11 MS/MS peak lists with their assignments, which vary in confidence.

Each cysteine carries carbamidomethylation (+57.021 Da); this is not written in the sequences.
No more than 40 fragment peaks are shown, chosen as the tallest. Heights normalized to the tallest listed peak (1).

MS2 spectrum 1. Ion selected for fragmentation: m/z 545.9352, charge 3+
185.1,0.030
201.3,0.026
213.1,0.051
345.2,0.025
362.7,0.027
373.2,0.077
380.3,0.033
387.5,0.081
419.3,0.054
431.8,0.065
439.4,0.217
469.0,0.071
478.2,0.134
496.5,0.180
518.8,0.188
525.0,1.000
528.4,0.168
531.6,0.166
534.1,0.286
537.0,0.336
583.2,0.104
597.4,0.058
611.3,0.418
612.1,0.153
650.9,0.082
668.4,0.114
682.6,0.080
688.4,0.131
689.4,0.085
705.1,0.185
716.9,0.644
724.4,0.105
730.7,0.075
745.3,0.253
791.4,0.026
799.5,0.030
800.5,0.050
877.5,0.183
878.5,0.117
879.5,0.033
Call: M(+15.99)GPLGLDHMASSIER(+6.02)
Chance of being right: 99%
Share of listed intensity explained: 20%; From protein: Heterogeneous nuclear ribonucleoprotein M (HNRNPM, P52272); Order not shown by the fragments: P3-L4, L6-D7, S11-R15
Explained peaks:
185.1,0.030 unassigned
201.3,0.026 unassigned
213.1,0.051 unassigned
345.2,0.025 unassigned
362.7,0.027 unassigned
373.2,0.077 unassigned
380.3,0.033 unassigned
387.5,0.081 unassigned
419.3,0.054 b8++
431.8,0.065 unassigned
439.4,0.217 unassigned
469.0,0.071 y8++
478.2,0.134 y13+++
496.5,0.180 unassigned
518.8,0.188 unassigned
525.0,1.000 unassigned
528.4,0.168 unassigned
531.6,0.166 unassigned
534.1,0.286 unassigned
537.0,0.336 unassigned
583.2,0.104 y10++
597.4,0.058 y5
611.3,0.418 y11++
612.1,0.153 unassigned
650.9,0.082 unassigned
668.4,0.114 y6
682.6,0.080 unassigned
688.4,0.131 unassigned
689.4,0.085 unassigned
705.1,0.185 unassigned
716.9,0.644 unassigned
724.4,0.105 unassigned
730.7,0.075 unassigned
745.3,0.253 y14++
791.4,0.026 unassigned
799.5,0.030 y7
800.5,0.050 unassigned
877.5,0.183 unassigned
878.5,0.117 unassigned
879.5,0.033 unassigned

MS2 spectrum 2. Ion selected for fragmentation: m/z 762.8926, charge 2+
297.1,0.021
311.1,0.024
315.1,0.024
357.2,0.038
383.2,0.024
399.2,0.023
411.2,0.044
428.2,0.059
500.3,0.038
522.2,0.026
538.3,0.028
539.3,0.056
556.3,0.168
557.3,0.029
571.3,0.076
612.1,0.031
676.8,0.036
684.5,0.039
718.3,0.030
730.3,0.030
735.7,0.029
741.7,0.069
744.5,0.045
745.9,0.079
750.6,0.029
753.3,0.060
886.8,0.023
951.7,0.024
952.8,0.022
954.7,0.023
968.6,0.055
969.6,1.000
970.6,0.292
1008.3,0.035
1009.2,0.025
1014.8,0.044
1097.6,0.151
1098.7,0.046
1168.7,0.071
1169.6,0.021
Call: LNEAQPSTIATSMR(+6.02)
Chance of being right: 99%
Share of listed intensity explained: 72%; From protein: Eukaryotic translation initiation factor 6 (EIF6, P56537); Order not shown by the fragments: L1-E3, P6-T8, S12-R14
Explained peaks:
297.1,0.021 unassigned
311.1,0.024 unassigned
315.1,0.024 unassigned
357.2,0.038 b3
383.2,0.024 unassigned
399.2,0.023 y3
411.2,0.044 b4-NH3
428.2,0.059 b4
500.3,0.038 y4
522.2,0.026 unassigned
538.3,0.028 b5-H2O
539.3,0.056 b5-NH3
556.3,0.168 b5
557.3,0.029 b5 M+1
571.3,0.076 y5
612.1,0.031 unassigned
676.8,0.036 unassigned
684.5,0.039 y6
718.3,0.030 unassigned
730.3,0.030 unassigned
735.7,0.029 unassigned
741.7,0.069 unassigned
744.5,0.045 unassigned
745.9,0.079 unassigned
750.6,0.029 unassigned
753.3,0.060 unassigned
886.8,0.023 unassigned
951.7,0.024 unassigned
952.8,0.022 unassigned
954.7,0.023 b9
968.6,0.055 unassigned
969.6,1.000 y9
970.6,0.292 y9 M+1
1008.3,0.035 unassigned
1009.2,0.025 unassigned
1014.8,0.044 unassigned
1097.6,0.151 y10
1098.7,0.046 unassigned
1168.7,0.071 y11
1169.6,0.021 y11 M+1

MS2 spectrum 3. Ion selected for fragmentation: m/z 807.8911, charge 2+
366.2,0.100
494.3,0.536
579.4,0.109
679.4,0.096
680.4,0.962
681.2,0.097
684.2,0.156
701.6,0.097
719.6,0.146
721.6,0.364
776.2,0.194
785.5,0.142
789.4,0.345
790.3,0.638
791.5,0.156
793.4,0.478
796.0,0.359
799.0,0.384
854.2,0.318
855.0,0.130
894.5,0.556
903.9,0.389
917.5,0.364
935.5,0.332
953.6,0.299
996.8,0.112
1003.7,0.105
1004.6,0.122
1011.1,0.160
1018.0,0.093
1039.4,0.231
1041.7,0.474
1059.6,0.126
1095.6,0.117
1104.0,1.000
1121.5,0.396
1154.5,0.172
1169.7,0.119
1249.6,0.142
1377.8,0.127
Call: GDWSQFTLWQQGR(+6.02)
Chance of being right: 99%
Share of listed intensity explained: 45%; From protein: Aspartyl/asparaginyl beta-hydroxylase (ASPH, Q12797); Order not shown by the fragments: G1-S4, G12-R13
Explained peaks:
366.2,0.100 y3
494.3,0.536 y4
579.4,0.109 unassigned
679.4,0.096 unassigned
680.4,0.962 y5
681.2,0.097 y5 M+1
684.2,0.156 unassigned
701.6,0.097 unassigned
719.6,0.146 unassigned
721.6,0.364 unassigned
776.2,0.194 unassigned
785.5,0.142 unassigned
789.4,0.345 unassigned
790.3,0.638 unassigned
791.5,0.156 unassigned
793.4,0.478 y6
796.0,0.359 unassigned
799.0,0.384 prec-H2O++
854.2,0.318 unassigned
855.0,0.130 unassigned
894.5,0.556 y7
903.9,0.389 unassigned
917.5,0.364 b8-H2O
935.5,0.332 b8
953.6,0.299 unassigned
996.8,0.112 unassigned
1003.7,0.105 unassigned
1004.6,0.122 unassigned
1011.1,0.160 unassigned
1018.0,0.093 unassigned
1039.4,0.231 unassigned
1041.7,0.474 y8
1059.6,0.126 unassigned
1095.6,0.117 unassigned
1104.0,1.000 unassigned
1121.5,0.396 b9
1154.5,0.172 unassigned
1169.7,0.119 y9
1249.6,0.142 b10
1377.8,0.127 b11

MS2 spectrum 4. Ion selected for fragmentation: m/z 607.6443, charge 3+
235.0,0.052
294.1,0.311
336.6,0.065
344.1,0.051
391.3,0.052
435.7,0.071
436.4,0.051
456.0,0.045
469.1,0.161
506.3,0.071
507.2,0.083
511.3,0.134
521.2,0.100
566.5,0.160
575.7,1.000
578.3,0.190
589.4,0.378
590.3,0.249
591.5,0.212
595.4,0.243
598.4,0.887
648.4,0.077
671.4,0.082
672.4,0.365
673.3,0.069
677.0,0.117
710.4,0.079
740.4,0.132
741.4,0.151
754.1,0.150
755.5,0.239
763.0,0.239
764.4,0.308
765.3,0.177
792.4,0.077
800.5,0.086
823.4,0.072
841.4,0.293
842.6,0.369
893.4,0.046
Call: DPQQPAQQQQPAQQPK(+4.03)
Chance of being right: 90%
Share of listed intensity explained: 28%; From protein: Cyclin-K (CCNK, O75909); Order not shown by the fragments: D1-Q4, P5-Q8, P11-K16
Explained peaks:
235.0,0.052 unassigned
294.1,0.311 unassigned
336.6,0.065 unassigned
344.1,0.051 unassigned
391.3,0.052 unassigned
435.7,0.071 unassigned
436.4,0.051 unassigned
456.0,0.045 unassigned
469.1,0.161 b4
506.3,0.071 unassigned
507.2,0.083 unassigned
511.3,0.134 b9++
521.2,0.100 unassigned
566.5,0.160 b10-H2O++ or b5
575.7,1.000 b10++
578.3,0.190 unassigned
589.4,0.378 unassigned
590.3,0.249 unassigned
591.5,0.212 unassigned
595.4,0.243 unassigned
598.4,0.887 unassigned
648.4,0.077 unassigned
671.4,0.082 unassigned
672.4,0.365 y6
673.3,0.069 y6 M+1
677.0,0.117 y12++
710.4,0.079 unassigned
740.4,0.132 unassigned
741.4,0.151 unassigned
754.1,0.150 unassigned
755.5,0.239 unassigned
763.0,0.239 unassigned
764.4,0.308 unassigned
765.3,0.177 unassigned
792.4,0.077 unassigned
800.5,0.086 y7
823.4,0.072 unassigned
841.4,0.293 unassigned
842.6,0.369 unassigned
893.4,0.046 b8

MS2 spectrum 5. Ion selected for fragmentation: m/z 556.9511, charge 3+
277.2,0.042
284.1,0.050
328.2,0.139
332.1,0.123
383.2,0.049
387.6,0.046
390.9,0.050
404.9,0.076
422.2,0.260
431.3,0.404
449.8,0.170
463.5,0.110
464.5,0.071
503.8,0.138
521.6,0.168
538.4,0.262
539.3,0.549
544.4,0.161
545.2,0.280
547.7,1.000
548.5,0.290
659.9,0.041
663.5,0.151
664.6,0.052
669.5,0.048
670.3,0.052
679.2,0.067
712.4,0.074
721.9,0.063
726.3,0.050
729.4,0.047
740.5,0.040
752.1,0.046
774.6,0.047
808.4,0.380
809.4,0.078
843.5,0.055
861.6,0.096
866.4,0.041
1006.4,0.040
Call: AHNNELEPTPGNTLR(+6.02)
Chance of being right: 85%
Share of listed intensity explained: 33%; From protein: DNA-directed RNA polymerase II subunit RPB1 (POLR2A, P24928); Order not shown by the fragments: A1-E7, P8-T9, P10-R15
Explained peaks:
277.2,0.042 y2-NH3
284.1,0.050 unassigned
328.2,0.139 unassigned
332.1,0.123 unassigned
383.2,0.049 unassigned
387.6,0.046 unassigned
390.9,0.050 unassigned
404.9,0.076 b7++
422.2,0.260 y8-H2O++
431.3,0.404 y8++
449.8,0.170 unassigned
463.5,0.110 unassigned
464.5,0.071 unassigned
503.8,0.138 b9++
521.6,0.168 unassigned
538.4,0.262 a5
539.3,0.549 unassigned
544.4,0.161 unassigned
545.2,0.280 unassigned
547.7,1.000 unassigned
548.5,0.290 unassigned
659.9,0.041 unassigned
663.5,0.151 y6
664.6,0.052 y6 M+1
669.5,0.048 unassigned
670.3,0.052 unassigned
679.2,0.067 unassigned
712.4,0.074 unassigned
721.9,0.063 unassigned
726.3,0.050 unassigned
729.4,0.047 unassigned
740.5,0.040 unassigned
752.1,0.046 unassigned
774.6,0.047 unassigned
808.4,0.380 b7
809.4,0.078 b7 M+1
843.5,0.055 unassigned
861.6,0.096 y8
866.4,0.041 unassigned
1006.4,0.040 b9

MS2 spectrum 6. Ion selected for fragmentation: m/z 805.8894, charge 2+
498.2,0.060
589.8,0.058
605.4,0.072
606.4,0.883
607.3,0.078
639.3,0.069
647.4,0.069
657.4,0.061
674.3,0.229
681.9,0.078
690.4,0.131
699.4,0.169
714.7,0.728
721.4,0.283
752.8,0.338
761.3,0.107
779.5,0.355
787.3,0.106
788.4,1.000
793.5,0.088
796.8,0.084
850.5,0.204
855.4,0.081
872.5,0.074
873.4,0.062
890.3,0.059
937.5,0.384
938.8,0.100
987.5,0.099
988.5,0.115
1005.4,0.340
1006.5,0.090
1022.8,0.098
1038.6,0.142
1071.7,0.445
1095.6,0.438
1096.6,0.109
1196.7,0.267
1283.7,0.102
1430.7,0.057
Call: VNNSTGTSEDPSLQR(+6.02)
Chance of being right: 99%
Share of listed intensity explained: 54%; From protein: BAR/IMD domain-containing adapter protein 2-like 1 (BAIAP2L1, Q9UHR4); Order not shown by the fragments: V1-N2, P11-Q14
Explained peaks:
498.2,0.060 b5-H2O
589.8,0.058 y11-H2O++
605.4,0.072 unassigned
606.4,0.883 y5
607.3,0.078 y5 M+1
639.3,0.069 unassigned
647.4,0.069 unassigned
657.4,0.061 b7-NH3
674.3,0.229 b7
681.9,0.078 unassigned
690.4,0.131 y13-H2O++
699.4,0.169 y13++
714.7,0.728 unassigned
721.4,0.283 y6
752.8,0.338 unassigned
761.3,0.107 b8
779.5,0.355 unassigned
787.3,0.106 unassigned
788.4,1.000 unassigned
793.5,0.088 unassigned
796.8,0.084 prec-H2O++
850.5,0.204 y7
855.4,0.081 unassigned
872.5,0.074 b9-H2O
873.4,0.062 unassigned
890.3,0.059 b9
937.5,0.384 y8
938.8,0.100 unassigned
987.5,0.099 b10-H2O
988.5,0.115 unassigned
1005.4,0.340 b10
1006.5,0.090 b10 M+1
1022.8,0.098 unassigned
1038.6,0.142 y9
1071.7,0.445 unassigned
1095.6,0.438 y10
1096.6,0.109 y10 M+1
1196.7,0.267 y11
1283.7,0.102 y12
1430.7,0.057 b14

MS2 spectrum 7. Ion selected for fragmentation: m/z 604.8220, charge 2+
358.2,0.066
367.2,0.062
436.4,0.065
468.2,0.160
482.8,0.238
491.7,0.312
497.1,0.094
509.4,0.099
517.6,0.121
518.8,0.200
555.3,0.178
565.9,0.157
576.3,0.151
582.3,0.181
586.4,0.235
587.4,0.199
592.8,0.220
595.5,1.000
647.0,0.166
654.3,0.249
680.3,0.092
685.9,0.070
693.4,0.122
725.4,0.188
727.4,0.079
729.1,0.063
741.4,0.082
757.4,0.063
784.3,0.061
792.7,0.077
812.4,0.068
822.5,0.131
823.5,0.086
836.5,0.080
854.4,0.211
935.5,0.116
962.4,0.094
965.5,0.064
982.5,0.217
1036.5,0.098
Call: ILQEAWTEGR(+6.02)
Chance of being right: 99%
Share of listed intensity explained: 45%; From protein: Translation initiation factor eIF2B subunit delta (EIF2B4, Q9UI10); Order not shown by the fragments: E8-R10
Explained peaks:
358.2,0.066 unassigned
367.2,0.062 y3
436.4,0.065 unassigned
468.2,0.160 y4
482.8,0.238 unassigned
491.7,0.312 y8++
497.1,0.094 unassigned
509.4,0.099 unassigned
517.6,0.121 unassigned
518.8,0.200 unassigned
555.3,0.178 b5
565.9,0.157 unassigned
576.3,0.151 unassigned
582.3,0.181 unassigned
586.4,0.235 unassigned
587.4,0.199 unassigned
592.8,0.220 unassigned
595.5,1.000 prec-H2O++
647.0,0.166 unassigned
654.3,0.249 y5
680.3,0.092 unassigned
685.9,0.070 unassigned
693.4,0.122 unassigned
725.4,0.188 y6
727.4,0.079 unassigned
729.1,0.063 unassigned
741.4,0.082 b6
757.4,0.063 unassigned
784.3,0.061 unassigned
792.7,0.077 unassigned
812.4,0.068 unassigned
822.5,0.131 unassigned
823.5,0.086 unassigned
836.5,0.080 y7-H2O
854.4,0.211 y7
935.5,0.116 unassigned
962.4,0.094 unassigned
965.5,0.064 y8-NH3
982.5,0.217 y8
1036.5,0.098 unassigned

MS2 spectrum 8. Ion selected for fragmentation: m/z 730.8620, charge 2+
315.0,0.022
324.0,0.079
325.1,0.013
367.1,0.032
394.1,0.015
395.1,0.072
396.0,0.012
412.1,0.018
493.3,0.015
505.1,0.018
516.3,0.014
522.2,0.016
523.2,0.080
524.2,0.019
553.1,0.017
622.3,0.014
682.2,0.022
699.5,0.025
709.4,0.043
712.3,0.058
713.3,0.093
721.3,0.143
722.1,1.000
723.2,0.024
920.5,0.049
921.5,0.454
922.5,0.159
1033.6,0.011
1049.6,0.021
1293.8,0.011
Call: QPDAQPDSESAALK(+4.03)
Chance of being right: 90%
Share of listed intensity explained: 77%; From protein: Nuclear exosome regulator NRDE2 (NRDE2, Q9H7Z3); Order not shown by the fragments: Q1-A4, P6-D7, S8-E9, S10-K14
Explained peaks:
315.0,0.022 unassigned
324.0,0.079 b3-NH3
325.1,0.013 unassigned
367.1,0.032 unassigned
394.1,0.015 unassigned
395.1,0.072 b4-NH3
396.0,0.012 b4-NH3 M+1
412.1,0.018 unassigned
493.3,0.015 y5
505.1,0.018 unassigned
516.3,0.014 unassigned
522.2,0.016 b5-H2O
523.2,0.080 b5-NH3
524.2,0.019 b5-NH3 M+1
553.1,0.017 unassigned
622.3,0.014 unassigned
682.2,0.022 unassigned
699.5,0.025 unassigned
709.4,0.043 y7
712.3,0.058 unassigned
713.3,0.093 unassigned
721.3,0.143 unassigned
722.1,1.000 prec-H2O++
723.2,0.024 unassigned
920.5,0.049 unassigned
921.5,0.454 y9
922.5,0.159 y9 M+1
1033.6,0.011 unassigned
1049.6,0.021 y10
1293.8,0.011 unassigned

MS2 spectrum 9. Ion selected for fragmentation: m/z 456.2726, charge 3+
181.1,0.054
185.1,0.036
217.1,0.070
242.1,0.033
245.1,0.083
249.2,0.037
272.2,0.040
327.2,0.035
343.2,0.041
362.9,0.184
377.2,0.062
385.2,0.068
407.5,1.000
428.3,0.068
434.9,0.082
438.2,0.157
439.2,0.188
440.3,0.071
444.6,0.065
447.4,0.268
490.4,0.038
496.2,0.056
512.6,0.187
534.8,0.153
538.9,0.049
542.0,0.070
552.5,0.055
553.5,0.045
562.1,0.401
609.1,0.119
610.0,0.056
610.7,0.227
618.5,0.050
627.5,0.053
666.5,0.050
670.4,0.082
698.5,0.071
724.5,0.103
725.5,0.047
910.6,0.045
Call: FPVISVPHLPEK(+4.03)
Chance of being right: 99%
Share of listed intensity explained: 61%; From protein: Sorting nexin-18 (SNX18, Q96RF0); Order not shown by the fragments: S5-V6, P10-E11
Explained peaks:
181.1,0.054 unassigned
185.1,0.036 unassigned
217.1,0.070 a2
242.1,0.033 unassigned
245.1,0.083 b2
249.2,0.037 unassigned
272.2,0.040 unassigned
327.2,0.035 unassigned
343.2,0.041 unassigned
362.9,0.184 y6++
377.2,0.062 y3
385.2,0.068 unassigned
407.5,1.000 y11+++
428.3,0.068 unassigned
434.9,0.082 unassigned
438.2,0.157 unassigned
439.2,0.188 b8++ or b4-H2O
440.3,0.071 unassigned
444.6,0.065 unassigned
447.4,0.268 unassigned
490.4,0.038 y4
496.2,0.056 unassigned
512.6,0.187 y9++
534.8,0.153 unassigned
538.9,0.049 unassigned
542.0,0.070 unassigned
552.5,0.055 unassigned
553.5,0.045 unassigned
562.1,0.401 y10++
609.1,0.119 b11++
610.0,0.056 unassigned
610.7,0.227 y11++
618.5,0.050 unassigned
627.5,0.053 y5
666.5,0.050 unassigned
670.4,0.082 unassigned
698.5,0.071 unassigned
724.5,0.103 y6
725.5,0.047 y6 M+1
910.6,0.045 y8

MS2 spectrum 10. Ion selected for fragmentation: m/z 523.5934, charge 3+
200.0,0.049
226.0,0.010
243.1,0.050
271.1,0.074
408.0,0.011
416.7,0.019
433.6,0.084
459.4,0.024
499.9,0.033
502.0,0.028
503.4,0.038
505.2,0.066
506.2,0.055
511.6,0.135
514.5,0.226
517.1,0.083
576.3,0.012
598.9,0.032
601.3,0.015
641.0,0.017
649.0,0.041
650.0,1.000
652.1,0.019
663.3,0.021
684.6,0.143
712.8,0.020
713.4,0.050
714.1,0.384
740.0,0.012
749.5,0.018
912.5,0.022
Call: AAGAPGAACR(+6.02)PGCSQK(+4.03)
Chance of being right: 90%
Share of listed intensity explained: 61%; From protein: Protein phosphatase 1 regulatory subunit 3D (PPP1R3D, O95685); Order not shown by the fragments: P5-A8, C9-K16
Explained peaks:
200.0,0.049 b3
226.0,0.010 unassigned
243.1,0.050 a4
271.1,0.074 b4
408.0,0.011 unassigned
416.7,0.019 unassigned
433.6,0.084 y12+++
459.4,0.024 unassigned
499.9,0.033 unassigned
502.0,0.028 y8++
503.4,0.038 unassigned
505.2,0.066 unassigned
506.2,0.055 unassigned
511.6,0.135 unassigned
514.5,0.226 unassigned
517.1,0.083 unassigned
576.3,0.012 unassigned
598.9,0.032 unassigned
601.3,0.015 unassigned
641.0,0.017 unassigned
649.0,0.041 unassigned
650.0,1.000 y12++
652.1,0.019 unassigned
663.3,0.021 y6-NH3
684.6,0.143 unassigned
712.8,0.020 unassigned
713.4,0.050 unassigned
714.1,0.384 y14++
740.0,0.012 unassigned
749.5,0.018 unassigned
912.5,0.022 unassigned

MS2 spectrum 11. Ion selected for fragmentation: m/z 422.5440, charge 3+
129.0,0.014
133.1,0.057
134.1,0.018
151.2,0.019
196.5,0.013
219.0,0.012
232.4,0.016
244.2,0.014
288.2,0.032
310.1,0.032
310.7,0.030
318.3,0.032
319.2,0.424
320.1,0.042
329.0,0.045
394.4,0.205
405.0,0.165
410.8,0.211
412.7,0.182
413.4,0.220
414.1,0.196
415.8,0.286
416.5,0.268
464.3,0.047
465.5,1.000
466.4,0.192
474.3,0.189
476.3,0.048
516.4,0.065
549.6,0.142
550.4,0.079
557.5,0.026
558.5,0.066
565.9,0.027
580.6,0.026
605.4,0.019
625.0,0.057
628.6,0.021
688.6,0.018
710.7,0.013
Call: QDTHGVGHDPAK(+4.03)
Chance of being right: 45%
Explained peaks:
129.0,0.014 unassigned
133.1,0.057 y1-H2O
134.1,0.018 unassigned
151.2,0.019 unassigned
196.5,0.013 unassigned
219.0,0.012 unassigned
232.4,0.016 unassigned
244.2,0.014 unassigned
288.2,0.032 unassigned
310.1,0.032 unassigned
310.7,0.030 unassigned
318.3,0.032 unassigned
319.2,0.424 y3
320.1,0.042 unassigned
329.0,0.045 unassigned
394.4,0.205 unassigned
405.0,0.165 unassigned
410.8,0.211 unassigned
412.7,0.182 unassigned
413.4,0.220 unassigned
414.1,0.196 unassigned
415.8,0.286 unassigned
416.5,0.268 unassigned
464.3,0.047 unassigned
465.5,1.000 b9-H2O++
466.4,0.192 unassigned
474.3,0.189 b9++
476.3,0.048 unassigned
516.4,0.065 unassigned
549.6,0.142 b11-H2O++ or b11-NH3++
550.4,0.079 unassigned
557.5,0.026 unassigned
558.5,0.066 b11++
565.9,0.027 unassigned
580.6,0.026 unassigned
605.4,0.019 unassigned
625.0,0.057 unassigned
628.6,0.021 unassigned
688.6,0.018 unassigned
710.7,0.013 unassigned

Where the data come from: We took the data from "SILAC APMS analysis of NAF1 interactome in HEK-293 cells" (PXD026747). Sampled organism(s): Homo sapiens. Affinity purification of GFP-tagged H/ACA RNP proteins (NAF1, NHP2, GAR1) from inducible HEK293 cells with SILAC labelling against control cells without the tagged protein. The aim is to map the interactome and the assembly intermediates of box H/ACA RNPs. The digest was prepared with trypsin. Spectra were acquired on LTQ Orbitrap Elite. Fragment masses are of low resolution, good to about 0.5 m/z.